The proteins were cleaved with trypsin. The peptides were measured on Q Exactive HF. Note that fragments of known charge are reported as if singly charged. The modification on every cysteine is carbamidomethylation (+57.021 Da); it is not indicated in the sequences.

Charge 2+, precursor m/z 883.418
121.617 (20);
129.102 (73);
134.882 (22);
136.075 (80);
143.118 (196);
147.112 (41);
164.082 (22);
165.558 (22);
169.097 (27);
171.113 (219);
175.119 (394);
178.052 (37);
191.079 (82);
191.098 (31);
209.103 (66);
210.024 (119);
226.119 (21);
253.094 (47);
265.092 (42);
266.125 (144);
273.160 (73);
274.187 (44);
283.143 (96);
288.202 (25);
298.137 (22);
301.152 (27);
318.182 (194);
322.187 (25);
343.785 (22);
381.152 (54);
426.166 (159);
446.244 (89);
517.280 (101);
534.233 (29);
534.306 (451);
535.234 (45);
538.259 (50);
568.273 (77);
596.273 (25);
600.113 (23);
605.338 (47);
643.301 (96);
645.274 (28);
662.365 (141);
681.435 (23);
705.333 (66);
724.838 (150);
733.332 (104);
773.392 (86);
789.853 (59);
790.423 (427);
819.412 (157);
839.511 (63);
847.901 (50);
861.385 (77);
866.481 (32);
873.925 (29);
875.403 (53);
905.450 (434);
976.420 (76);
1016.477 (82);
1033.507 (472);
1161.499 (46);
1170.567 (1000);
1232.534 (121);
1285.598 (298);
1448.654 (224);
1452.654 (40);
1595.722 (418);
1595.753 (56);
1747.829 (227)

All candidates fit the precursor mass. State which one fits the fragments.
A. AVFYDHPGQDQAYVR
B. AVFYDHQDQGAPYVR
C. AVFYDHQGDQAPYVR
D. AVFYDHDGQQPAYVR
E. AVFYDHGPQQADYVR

Which one? B, AVFYDHQDQGAPYVR. b and y ions with a match: 14 for A, 23 for B, 20 for C, 16 for D and 14 for E.

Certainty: 0.99
Labelled peaks: y1 175.119; y2 274.187; y4 534.306; y5 605.338; y6 662.365; y7 790.423; y8 905.450; y9 1033.507; y10 1170.567; y11 1285.598; y11^2 643.301; y12 1448.654; y12^2 724.838; y13 1595.722; y14^2 847.901; b2 171.113; b3 318.182; b5 596.273; b6 733.332; b7 861.385; b8 976.420; b10 1161.499; b11 1232.534; y4-NH3 517.280; y7-NH3 773.392; y9-NH3 1016.477; y13-NH3^2 789.853; a2 143.118; a6 705.333; internal-AP 169.097; internal-GAP 226.119; internal-DH 253.094; internal-HQ 266.125; internal-DHQ 381.152; internal-FYD 426.166; immonium Y 136.075